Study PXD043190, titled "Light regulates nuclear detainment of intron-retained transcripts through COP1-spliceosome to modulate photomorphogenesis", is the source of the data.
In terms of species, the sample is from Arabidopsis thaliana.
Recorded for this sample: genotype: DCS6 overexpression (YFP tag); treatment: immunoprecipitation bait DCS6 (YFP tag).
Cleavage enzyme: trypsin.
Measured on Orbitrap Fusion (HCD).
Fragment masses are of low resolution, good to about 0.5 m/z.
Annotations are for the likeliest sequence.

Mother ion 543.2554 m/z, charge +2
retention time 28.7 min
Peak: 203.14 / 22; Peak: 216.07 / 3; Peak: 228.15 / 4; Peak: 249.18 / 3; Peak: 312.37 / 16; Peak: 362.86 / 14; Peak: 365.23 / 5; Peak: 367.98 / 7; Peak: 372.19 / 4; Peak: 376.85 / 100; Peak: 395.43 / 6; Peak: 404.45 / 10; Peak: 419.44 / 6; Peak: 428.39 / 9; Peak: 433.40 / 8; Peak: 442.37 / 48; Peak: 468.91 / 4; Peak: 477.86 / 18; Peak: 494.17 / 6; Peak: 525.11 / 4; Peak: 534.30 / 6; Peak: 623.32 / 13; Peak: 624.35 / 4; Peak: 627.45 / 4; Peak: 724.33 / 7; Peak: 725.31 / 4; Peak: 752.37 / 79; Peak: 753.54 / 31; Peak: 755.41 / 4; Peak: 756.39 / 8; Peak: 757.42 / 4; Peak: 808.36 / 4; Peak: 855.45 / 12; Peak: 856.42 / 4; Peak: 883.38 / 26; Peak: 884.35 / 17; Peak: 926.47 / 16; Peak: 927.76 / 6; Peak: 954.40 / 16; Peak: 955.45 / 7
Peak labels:
y2: 203.14
b2: 228.15
b3: 365.23
b4: 494.17
b5: 623.32
b5 2+: 312.37
b6: 752.37
b6 2+: 376.85
b7: 883.38
b7 2+: 442.37
b8: 954.40
b8 2+: 477.86
a6: 724.33
a7: 855.45
a8: 926.47
p-H2O 2+: 534.30
b5 iso1: 624.35
b6 iso1: 753.54
b7 iso1: 884.35
b8 iso1: 955.45
Top candidate: ARHEEEMAL
Confidence in the match: very high
Alternatives: none in contention
Mass error: -0.8 ppm
Measured neutral mass: 1084.496 Da
Termini: one end was not made by the enzyme
Residues whose order the peaks leave open: A1-R2